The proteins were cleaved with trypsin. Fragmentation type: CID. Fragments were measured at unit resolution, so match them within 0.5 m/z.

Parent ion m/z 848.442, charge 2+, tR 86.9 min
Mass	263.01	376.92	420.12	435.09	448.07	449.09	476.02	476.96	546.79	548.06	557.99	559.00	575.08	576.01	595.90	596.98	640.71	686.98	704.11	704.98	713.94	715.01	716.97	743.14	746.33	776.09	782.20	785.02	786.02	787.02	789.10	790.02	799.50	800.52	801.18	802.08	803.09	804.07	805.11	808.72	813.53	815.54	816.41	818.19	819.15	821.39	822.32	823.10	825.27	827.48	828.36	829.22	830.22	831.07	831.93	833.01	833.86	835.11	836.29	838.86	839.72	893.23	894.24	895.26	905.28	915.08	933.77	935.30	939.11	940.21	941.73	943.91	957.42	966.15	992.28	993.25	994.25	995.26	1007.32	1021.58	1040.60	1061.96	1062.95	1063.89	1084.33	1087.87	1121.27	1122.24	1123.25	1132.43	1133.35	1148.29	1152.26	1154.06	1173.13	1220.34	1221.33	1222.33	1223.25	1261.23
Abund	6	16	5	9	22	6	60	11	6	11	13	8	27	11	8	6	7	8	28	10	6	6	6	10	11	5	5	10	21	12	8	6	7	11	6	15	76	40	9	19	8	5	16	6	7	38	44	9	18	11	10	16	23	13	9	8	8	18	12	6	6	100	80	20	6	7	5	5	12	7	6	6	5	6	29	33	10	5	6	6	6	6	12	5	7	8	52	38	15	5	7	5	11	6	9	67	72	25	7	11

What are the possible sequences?
DM[+15.9949]NVVEVPTFLFLR - 99%

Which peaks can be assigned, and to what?
y7 (893.23), b7 (803.09), y10 (1220.34), b4 (476.02), y9 (1121.27), b7 13C (804.07), y9 13C (1122.24), y8 (992.28), b6 (704.11), b5 (575.08), a4 (448.07), b7-NH3 (786.02), b3 (376.92), b5-NH3 (557.99), b7-NH3 13C (787.02), b11 (1261.23), b4 13C (476.96), y4 (548.06), b5 13C (576.01), b6 13C (704.98), b7-H2O (785.02), y3 (435.09), b6-NH3 (686.98), b2 (263.01), b10 (1148.29)

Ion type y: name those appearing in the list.
y3, y4, y7, y8, y9 and y10.

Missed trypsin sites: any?
None.